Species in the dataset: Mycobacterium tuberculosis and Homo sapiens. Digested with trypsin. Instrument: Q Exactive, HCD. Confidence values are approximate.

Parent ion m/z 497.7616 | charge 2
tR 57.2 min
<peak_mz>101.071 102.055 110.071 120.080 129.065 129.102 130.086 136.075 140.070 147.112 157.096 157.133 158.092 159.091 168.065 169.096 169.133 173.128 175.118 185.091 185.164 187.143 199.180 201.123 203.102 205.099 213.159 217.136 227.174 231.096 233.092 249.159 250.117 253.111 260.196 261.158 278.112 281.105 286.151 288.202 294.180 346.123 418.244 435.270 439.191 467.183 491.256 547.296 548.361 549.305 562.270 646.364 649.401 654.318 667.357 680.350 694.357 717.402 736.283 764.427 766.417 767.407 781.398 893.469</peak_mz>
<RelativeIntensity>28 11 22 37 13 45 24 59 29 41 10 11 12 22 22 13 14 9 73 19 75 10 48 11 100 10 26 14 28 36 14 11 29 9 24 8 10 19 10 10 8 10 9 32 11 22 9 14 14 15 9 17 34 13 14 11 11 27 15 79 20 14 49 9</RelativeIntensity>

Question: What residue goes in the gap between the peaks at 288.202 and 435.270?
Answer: Taking the difference yields 147.068, in agreement with phenylalanine (F), residue mass 147.068.

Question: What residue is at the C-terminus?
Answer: R, that is, arginine.

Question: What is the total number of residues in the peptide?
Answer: The peptide is 8 residues long.

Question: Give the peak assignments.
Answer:
m/z 175.118: y1 +R
m/z 288.202: y2 +L
m/z 435.270: y3 +F
m/z 649.401: y5 +TI
m/z 764.427: y6 +D
m/z 893.469: y7 +E
m/z 231.096: b2 +TE
m/z 346.123: b3 +D
m/z 158.092: y1-NH3
m/z 418.244: y3-NH3
m/z 203.102: a2
m/z 102.055: imm E
m/z 120.080: imm F

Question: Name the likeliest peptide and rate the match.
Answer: TEDTIFLR
Probability correct: 99%

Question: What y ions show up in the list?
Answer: y1, y2, y3, y5, y6 and y7.

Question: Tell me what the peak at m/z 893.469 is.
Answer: The ion y7 accounts for m/z 893.469: the last 7 residues (EDTIFLR), charge 1+.

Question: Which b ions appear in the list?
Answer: b2 and b3.